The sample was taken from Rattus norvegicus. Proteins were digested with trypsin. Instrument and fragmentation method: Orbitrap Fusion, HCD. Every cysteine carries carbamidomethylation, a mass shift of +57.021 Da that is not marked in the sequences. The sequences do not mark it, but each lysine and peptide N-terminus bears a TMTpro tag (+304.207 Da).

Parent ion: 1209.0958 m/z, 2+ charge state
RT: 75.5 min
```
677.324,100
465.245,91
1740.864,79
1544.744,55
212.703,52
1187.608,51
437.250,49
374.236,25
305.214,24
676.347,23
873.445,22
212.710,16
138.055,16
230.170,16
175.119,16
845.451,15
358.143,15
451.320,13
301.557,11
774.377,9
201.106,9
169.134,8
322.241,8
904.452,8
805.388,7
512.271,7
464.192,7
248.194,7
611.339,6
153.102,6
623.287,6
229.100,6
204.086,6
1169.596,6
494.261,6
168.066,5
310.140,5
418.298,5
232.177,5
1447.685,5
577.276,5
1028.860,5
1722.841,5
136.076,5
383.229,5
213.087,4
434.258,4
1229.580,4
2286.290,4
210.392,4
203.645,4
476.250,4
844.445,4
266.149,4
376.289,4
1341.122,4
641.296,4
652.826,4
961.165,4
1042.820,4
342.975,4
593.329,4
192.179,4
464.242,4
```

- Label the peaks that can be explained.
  {"y1": 175.119, "y3": 464.192, "y4": 577.276, "y5": 676.347, "y6": 805.388, "y7": 904.452, "y10": 1187.608, "y12": 1447.685, "y13": 1544.744, "y15": 1740.864, "b1": 465.245, "b3": 677.324, "b4": 774.377, "b5": 873.445, "y10-H2O": 1169.596, "y15-H2O": 1722.841, "a1": 437.250, "a5": 845.451, "internal PM-CO": 201.106, "internal PD": 213.087, "internal PM": 229.100, "internal PDP": 310.140, "internal PME": 358.143, "internal PSVV": 383.229, "internal PSVVE": 512.271, "internal PSVVEV": 611.339, "internal PMEPSV": 641.296, "tag ion": 305.214}

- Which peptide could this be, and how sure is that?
  CPDPVPMEPSVVEVICER
Reliability: almost certain

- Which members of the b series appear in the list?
  b1, b3, b4 and b5.

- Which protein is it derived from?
  Vacuolar protein sorting-associated protein 51 homolog (Vps51, A6HZC7), residues 764 to 781.